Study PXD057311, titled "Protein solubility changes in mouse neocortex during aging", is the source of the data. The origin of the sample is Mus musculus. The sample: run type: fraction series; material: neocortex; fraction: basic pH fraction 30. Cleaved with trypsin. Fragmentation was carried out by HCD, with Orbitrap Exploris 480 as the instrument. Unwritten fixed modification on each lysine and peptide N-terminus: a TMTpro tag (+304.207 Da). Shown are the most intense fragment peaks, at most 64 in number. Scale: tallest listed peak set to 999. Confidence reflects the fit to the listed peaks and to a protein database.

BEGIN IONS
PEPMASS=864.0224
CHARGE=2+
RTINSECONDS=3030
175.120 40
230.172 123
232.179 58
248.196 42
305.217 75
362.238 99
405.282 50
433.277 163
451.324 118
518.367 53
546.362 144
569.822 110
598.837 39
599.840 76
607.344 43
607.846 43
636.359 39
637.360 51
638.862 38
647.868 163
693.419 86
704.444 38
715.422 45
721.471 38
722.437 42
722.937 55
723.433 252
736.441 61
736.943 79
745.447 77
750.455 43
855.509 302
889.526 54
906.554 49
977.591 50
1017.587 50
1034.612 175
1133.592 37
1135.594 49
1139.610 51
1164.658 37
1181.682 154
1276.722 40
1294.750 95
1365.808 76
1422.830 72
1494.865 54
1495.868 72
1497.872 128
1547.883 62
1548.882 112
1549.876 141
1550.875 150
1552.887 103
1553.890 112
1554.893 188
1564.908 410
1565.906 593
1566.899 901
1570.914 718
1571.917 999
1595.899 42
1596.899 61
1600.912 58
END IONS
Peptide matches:
  GALFGANANRK [99%]
Modifications: only the fixed ones | Mass error: +9.7 ppm | Share of listed intensity explained: 22% | Bonds covered: 8 of 10 | From protein: V-type proton ATPase subunit E 1 (Atp6v1e1, P50518) | Protein positions: 213-223 | Observed mass: 1726.030 Da
Labelled peaks: 305.217 [tag ion], 362.238 [b1], 405.282 [a2], 433.277 [b2], 451.324 [y1], 518.367 [a3], 546.362 [b3], 638.862 [b10++], 704.444 [y3-NH3], 721.471 [y3], 750.455 [b5], 855.509 [p-NH3++], 889.526 [y5-NH3], 906.554 [y5], 977.591 [y6], 1017.587 [y7-NH3], 1034.612 [y7], 1164.658 [y8-NH3], 1181.682 [y8], 1276.722 [b10], 1365.808 [y10]